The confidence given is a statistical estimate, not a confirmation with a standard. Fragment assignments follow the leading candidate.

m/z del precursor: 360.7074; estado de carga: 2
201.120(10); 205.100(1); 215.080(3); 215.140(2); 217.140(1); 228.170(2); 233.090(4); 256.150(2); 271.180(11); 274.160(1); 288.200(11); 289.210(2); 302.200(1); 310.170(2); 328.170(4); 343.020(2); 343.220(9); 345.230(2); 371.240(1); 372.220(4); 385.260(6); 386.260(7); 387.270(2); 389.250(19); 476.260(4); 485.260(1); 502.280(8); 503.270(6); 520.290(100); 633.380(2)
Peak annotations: no ion series assigned
Call: no confident match
Neutral mass: 719.400 Da

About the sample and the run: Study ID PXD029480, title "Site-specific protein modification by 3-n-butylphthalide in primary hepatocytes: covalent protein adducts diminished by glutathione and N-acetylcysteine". The material is from Rattus norvegicus. Cleavage enzyme: trypsin. The mass spectrometer was Q Exactive HF-X.